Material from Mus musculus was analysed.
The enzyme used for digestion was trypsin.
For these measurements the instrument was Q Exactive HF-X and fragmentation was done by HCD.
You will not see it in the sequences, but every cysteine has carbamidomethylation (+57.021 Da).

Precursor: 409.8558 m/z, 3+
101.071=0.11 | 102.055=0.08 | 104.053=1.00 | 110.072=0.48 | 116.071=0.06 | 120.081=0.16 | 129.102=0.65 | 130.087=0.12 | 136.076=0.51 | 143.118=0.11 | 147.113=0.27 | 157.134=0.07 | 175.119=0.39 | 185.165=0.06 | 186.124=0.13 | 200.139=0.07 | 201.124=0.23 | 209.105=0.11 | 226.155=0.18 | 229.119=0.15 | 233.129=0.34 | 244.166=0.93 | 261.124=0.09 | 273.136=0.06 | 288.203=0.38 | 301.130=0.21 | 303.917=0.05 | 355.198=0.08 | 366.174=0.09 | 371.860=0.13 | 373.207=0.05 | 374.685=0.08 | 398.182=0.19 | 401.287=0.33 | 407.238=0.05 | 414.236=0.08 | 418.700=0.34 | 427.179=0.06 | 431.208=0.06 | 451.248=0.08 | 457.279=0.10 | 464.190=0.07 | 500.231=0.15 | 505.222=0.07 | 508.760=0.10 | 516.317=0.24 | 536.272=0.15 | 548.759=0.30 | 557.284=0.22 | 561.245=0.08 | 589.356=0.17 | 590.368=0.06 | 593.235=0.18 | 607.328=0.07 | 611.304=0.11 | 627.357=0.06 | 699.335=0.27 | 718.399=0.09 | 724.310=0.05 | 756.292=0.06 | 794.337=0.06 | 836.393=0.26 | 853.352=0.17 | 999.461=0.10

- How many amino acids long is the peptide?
  Residues: 9.

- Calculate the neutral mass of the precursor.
  1226.546 Da, obtained as 3 × (m/z − 1.00728).

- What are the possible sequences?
  MPYHYYEPK (high, 99%)

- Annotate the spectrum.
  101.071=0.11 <n/a> | 102.055=0.08 <Imm-E> | 104.053=1.00 <Imm-M> | 110.072=0.48 <Imm-H> | 116.071=0.06 <n/a> | 120.081=0.16 <n/a> | 129.102=0.65 <y(1)-H2O> | 130.087=0.12 <y(1)-NH3> | 136.076=0.51 <Imm-Y> | 143.118=0.11 <n/a> | 147.113=0.27 <y(1)> | 157.134=0.07 <n/a> | 175.119=0.39 <n/a> | 185.165=0.06 <n/a> | 186.124=0.13 <n/a> | 200.139=0.07 <n/a> | 201.124=0.23 <n/a> | 209.105=0.11 <n/a> | 226.155=0.18 <y(2)-H2O> | 229.119=0.15 <n/a> | 233.129=0.34 <PY-CO internal> | 244.166=0.93 <y(2)> | 261.124=0.09 <PY internal> | 273.136=0.06 <YH-CO internal> | 288.203=0.38 <n/a> | 301.130=0.21 <YH internal> | 303.917=0.05 <n/a> | 355.198=0.08 <y(3)-H2O> | 366.174=0.09 <y(8)^3> | 371.860=0.13 <n/a> | 373.207=0.05 <y(3)> | 374.685=0.08 <n/a> | 398.182=0.19 <PYH internal> | 401.287=0.33 <n/a> | 407.238=0.05 <n/a> | 414.236=0.08 <n/a> | 418.700=0.34 <y(6)^2> | 427.179=0.06 <n/a> | 431.208=0.06 <n/a> | 451.248=0.08 <n/a> | 457.279=0.10 <n/a> | 464.190=0.07 <YHY internal> | 500.231=0.15 <y(7)^2> | 505.222=0.07 <n/a> | 508.760=0.10 <n/a> | 516.317=0.24 <n/a> | 536.272=0.15 <y(4)> | 548.759=0.30 <y(8)^2> | 557.284=0.22 <n/a> | 561.245=0.08 <PYHY internal> | 589.356=0.17 <n/a> | 590.368=0.06 <n/a> | 593.235=0.18 <HYYE internal> | 607.328=0.07 <n/a> | 611.304=0.11 <n/a> | 627.357=0.06 <n/a> | 699.335=0.27 <y(5)> | 718.399=0.09 <n/a> | 724.310=0.05 <PYHYY internal> | 756.292=0.06 <n/a> | 794.337=0.06 <n/a> | 836.393=0.26 <y(6)> | 853.352=0.17 <PYHYYE internal> | 999.461=0.10 <y(7)>